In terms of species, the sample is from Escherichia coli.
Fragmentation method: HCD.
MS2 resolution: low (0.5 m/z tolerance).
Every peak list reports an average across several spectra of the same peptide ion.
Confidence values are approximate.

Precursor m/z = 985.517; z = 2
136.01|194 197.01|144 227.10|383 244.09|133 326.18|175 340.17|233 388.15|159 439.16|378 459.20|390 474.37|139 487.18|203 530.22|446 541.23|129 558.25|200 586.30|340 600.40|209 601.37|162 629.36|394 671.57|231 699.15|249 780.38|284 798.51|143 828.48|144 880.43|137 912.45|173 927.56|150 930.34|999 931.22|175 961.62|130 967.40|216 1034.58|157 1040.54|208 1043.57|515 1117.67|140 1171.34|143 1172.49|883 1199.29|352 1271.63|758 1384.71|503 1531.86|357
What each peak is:
930.34: y8
1043.57: y9 +L
1172.49: y10 +E
1271.63: y11 +V
1384.71: y12 +I
1531.86: y13 +F
197.01: b2 +VP
326.18: b3 +E
439.16: b4 +L
586.30: b5 +F
699.15: b6 +I
798.51: b7 +V
927.56: b8 +E
1040.54: b9 +L
912.45: y8-H2O
780.38: b7-H2O
558.25: a5
671.57: a6
931.22: y8 M+1
Peptide matches: {"VPELFIVELPQDEAGWK": 0.99}
Mods: none
Chemical formula: C93H140N20O27
Organism: Escherichia coli
Order taken from the database: V1-P2, P10-K17